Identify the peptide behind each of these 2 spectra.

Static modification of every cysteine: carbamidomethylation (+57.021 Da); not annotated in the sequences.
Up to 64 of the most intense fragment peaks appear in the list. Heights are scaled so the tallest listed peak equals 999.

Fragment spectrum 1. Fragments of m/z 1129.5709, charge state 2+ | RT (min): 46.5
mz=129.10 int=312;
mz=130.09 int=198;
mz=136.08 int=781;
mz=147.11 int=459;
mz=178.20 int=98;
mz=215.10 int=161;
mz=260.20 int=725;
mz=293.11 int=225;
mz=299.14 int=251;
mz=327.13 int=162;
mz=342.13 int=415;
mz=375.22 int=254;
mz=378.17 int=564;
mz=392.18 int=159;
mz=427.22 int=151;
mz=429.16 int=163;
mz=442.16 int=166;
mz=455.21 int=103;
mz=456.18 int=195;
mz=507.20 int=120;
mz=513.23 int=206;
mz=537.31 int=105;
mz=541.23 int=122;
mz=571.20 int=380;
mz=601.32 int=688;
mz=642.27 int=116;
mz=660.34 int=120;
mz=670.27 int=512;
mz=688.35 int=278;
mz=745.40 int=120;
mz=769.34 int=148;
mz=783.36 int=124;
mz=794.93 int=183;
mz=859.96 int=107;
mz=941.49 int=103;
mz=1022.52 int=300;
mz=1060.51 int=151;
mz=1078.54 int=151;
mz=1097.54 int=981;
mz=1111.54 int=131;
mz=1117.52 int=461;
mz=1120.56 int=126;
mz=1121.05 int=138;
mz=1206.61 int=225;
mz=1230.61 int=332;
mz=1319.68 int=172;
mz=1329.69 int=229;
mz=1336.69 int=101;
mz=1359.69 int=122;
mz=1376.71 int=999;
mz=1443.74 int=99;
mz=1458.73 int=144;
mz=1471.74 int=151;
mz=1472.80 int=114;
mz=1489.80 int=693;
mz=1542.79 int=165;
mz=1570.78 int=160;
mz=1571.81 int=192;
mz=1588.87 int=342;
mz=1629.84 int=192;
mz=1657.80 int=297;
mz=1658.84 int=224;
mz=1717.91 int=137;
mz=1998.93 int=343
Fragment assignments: 147.11 y1 | 260.20 y2 | 375.22 y3 | 601.32 y5 | 688.35 y6 | 1078.54 y9 | 1206.61 y10 | 1319.68 y11 | 660.34 y11²⁺ | 1376.71 y12 | 1489.80 y13 | 745.40 y13²⁺ | 1588.87 y14 | 794.93 y14²⁺ | 1717.91 y15 | 1022.52 y17²⁺ | 215.10 b2 | 378.17 b3 | 541.23 b4 | 670.27 b5 | 769.34 b6 | 1336.69 b11 | 1570.78 b13 | 1657.80 b14 | 1998.93 b17 | 129.10 y1-H2O | 130.09 y1-NH3 | 1359.69 y12-NH3 | 513.23 a4 | 642.27 a5 | 1542.79 a13 | 1120.56 precursor-H2O²⁺ | 1121.05 precursor-NH3²⁺ | 293.11 internal-YE | 299.14 internal-YY-CO | 327.13 internal-YY | 342.13 internal-PED | 392.18 internal-YEV | 429.16 internal-SPED | 455.21 internal-PEDI | 456.18 internal-YYE | 571.20 internal-DYYE | 136.08 Imm-Y
Putative peptide: VDYYEVLGLQRYASPEDIK
Probability correct: 99%

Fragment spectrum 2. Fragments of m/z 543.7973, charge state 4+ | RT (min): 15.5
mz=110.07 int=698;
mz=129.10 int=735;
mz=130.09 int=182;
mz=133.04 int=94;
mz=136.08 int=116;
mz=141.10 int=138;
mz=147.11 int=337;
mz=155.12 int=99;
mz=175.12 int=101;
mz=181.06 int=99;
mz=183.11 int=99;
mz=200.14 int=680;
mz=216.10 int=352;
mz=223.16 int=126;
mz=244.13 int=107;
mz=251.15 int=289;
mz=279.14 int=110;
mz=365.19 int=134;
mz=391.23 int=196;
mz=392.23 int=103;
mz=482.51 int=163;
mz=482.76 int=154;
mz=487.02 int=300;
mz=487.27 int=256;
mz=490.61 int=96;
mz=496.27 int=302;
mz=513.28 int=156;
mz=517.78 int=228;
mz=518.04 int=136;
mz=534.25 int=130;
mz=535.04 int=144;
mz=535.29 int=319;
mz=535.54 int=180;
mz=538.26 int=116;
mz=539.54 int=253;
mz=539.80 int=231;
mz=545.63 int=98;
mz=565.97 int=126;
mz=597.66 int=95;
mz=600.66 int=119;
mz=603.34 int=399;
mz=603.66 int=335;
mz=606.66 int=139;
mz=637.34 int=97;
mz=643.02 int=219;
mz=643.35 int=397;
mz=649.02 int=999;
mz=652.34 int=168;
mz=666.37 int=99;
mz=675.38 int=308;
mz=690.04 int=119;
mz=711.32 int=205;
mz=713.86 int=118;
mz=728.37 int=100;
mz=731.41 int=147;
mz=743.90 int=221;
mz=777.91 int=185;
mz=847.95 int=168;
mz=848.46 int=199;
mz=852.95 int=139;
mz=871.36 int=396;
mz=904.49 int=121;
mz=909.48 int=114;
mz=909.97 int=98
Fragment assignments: 147.11 y1 | 391.23 y3 | 675.38 y11²⁺ | 743.90 y12²⁺ | 496.27 y12³⁺ | 847.95 y14²⁺ | 904.49 y15²⁺ | 603.34 y15³⁺ | 649.02 y16³⁺ | 487.02 y16⁴⁺ | 365.19 b3 | 129.10 y1-H2O | 130.09 y1-NH3 | 666.37 y11-H2O²⁺ | 200.14 a2 | 539.54 precursor-NH3⁴⁺ | 110.07 Imm-H | 487.27 y16⁴⁺+i | 848.46 y14²⁺+i
Putative peptide: NIHLAHHHRIHTGEKPFK
Probability correct: 90%

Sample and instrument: Sample conditions: run type: standard. Dissociation method: HCD. Sample: chemically synthesised peptides.